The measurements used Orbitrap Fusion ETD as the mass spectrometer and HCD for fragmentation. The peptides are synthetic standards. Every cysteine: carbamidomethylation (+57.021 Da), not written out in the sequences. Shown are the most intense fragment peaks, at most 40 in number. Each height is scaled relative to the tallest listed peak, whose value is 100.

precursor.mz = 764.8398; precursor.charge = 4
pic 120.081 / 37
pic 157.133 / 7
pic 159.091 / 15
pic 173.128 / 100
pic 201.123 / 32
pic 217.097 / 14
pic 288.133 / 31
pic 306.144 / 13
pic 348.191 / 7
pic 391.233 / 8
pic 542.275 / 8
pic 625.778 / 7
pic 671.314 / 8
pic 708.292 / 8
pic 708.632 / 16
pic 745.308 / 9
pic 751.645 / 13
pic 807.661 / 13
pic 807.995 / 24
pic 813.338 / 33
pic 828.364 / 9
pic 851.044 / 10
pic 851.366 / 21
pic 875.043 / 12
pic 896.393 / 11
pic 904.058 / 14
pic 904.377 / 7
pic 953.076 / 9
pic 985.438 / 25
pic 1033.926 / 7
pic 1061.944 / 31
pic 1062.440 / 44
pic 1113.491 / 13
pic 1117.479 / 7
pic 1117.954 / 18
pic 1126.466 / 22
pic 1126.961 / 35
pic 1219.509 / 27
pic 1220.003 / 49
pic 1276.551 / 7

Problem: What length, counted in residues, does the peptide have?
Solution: The peptide has 25 residues.

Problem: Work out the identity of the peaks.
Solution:
173.128,a2
1220.003,y19++ isotope
1062.440,y17++ isotope
120.081,Imm-F
1126.961,y18++ isotope
813.338,y19+++
201.123,b2
288.133,internal FSA-H2O
1061.944,y17++
1219.509,y19++
985.438,y8
1126.466,y18++
851.366,y20+++ isotope
1117.954,y18-NH3++
708.632,y17+++ isotope
159.091,Imm-W
306.144,internal FSA
1113.491,y9
896.393,y14++
851.044,y20+++
542.275,y4
708.292,y17+++
671.314,y5
625.778,y10++
348.191,b3

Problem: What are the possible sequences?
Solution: SIFSAIWEGNCHFEQHQGQEEGYFR (confident)

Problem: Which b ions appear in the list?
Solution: b2 and b3.

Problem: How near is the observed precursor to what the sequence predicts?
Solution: theoretical_mz=764.8400; error=-0.2 ppm.

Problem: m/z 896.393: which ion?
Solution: For m/z 896.393, the assignment is y14++: the last 14 residues (HFEQHQGQEEGYFR), charge 2+.

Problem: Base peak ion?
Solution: The identity of the m/z 173.128 peak is a2: the first 2 residues (SI), charge 1+, minus CO.